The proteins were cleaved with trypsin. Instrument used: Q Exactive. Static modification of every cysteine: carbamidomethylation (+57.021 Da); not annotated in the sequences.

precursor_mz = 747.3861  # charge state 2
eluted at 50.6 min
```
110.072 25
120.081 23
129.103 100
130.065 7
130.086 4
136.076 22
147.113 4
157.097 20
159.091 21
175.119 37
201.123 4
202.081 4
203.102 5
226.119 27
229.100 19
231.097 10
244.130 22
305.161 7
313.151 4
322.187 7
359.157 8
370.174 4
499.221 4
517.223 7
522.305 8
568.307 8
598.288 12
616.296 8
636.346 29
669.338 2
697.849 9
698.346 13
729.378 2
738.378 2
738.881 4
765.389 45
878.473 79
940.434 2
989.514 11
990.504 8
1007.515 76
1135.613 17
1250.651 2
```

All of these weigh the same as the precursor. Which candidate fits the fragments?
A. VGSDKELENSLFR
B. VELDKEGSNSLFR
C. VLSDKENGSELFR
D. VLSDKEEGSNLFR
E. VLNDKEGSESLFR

Answer: A

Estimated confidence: near certain
Fragment matches:
  175.119 y1
  322.187 y2
  522.305 y4
  636.346 y5
  765.389 y6
  878.473 y7
  1007.515 y8
  1135.613 y9
  568.307 y9²⁺
  669.338 y11²⁺
  697.849 y12²⁺
  157.097 b2
  244.130 b3
  359.157 b4
  616.296 b6
  729.378 b7
  305.161 y2-NH3
  989.514 y8-H2O
  226.119 b3-H2O
  598.288 b6-H2O
  129.103 a2
  738.378 prec-H2O²⁺
  201.123 internal-SL
  202.081 internal-NS
  120.081 imm(F)
  698.346 y12²⁺+i